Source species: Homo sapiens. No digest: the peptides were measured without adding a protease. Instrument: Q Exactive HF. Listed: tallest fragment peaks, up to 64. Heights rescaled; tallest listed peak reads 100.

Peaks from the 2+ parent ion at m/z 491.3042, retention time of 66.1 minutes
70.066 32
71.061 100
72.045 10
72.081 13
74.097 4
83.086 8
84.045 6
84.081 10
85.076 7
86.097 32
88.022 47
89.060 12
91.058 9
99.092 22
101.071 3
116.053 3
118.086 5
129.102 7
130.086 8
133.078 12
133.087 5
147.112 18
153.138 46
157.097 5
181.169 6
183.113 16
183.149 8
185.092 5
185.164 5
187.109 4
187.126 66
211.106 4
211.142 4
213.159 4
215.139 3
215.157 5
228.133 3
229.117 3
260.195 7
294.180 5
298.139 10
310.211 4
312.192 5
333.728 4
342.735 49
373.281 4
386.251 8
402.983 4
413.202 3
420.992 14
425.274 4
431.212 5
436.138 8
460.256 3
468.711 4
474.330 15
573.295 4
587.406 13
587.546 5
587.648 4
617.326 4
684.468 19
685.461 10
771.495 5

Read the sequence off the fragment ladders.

For the precursor at m/z 491.3042 in charge state 2+, the neutral mass is 980.594 Da.

y series read C-terminus first; origin at water plus a proton (19.018):
y1 147.112: +128.094 = K
y2 260.195: +113.083 = L/I
y3 373.281: +113.086 = L/I
y4 474.330: +101.049 = T
y5 587.406: +113.076 = L/I
y6 684.468: +97.062 = P
y7 771.495: +87.027 = S
From the final y ion to the whole peptide (MH+): 210.11 = a gap, left open

b series (read from the N-terminus; start 1.007, a proton):
b(n) 211.106: +210.099 = a gap, left open
b(n) 298.139: +87.033 = S

Putting the steps together: (210.099 Da)SPLTLLK. This is not a full sequence. I and L are not distinguished.

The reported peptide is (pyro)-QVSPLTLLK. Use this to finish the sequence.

The gap of 210.099 is (pyro)-QV, calculated 210.100.
Calculated mass 980.591 Da; observed 980.594 Da.

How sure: confident, 99%
Explained peaks:
y6²⁺ 342.735
immonium L/I 86.097
immonium P 70.066
y6 684.468
y1 147.112
a2 183.113
y4 474.330
y5 587.406
immonium V 72.081
immonium K-NH3 84.081
b3 298.139
y7²⁺ 386.251
y1-NH3 130.086
y2 260.195
y1-H2O 129.102
a1 84.045
int PLT-H2O 294.180
int PLT 312.192
y7 771.495
y3 373.281
b2 211.106
y6-H2O²⁺ 333.728
int PLTL 425.274
immonium Q 101.071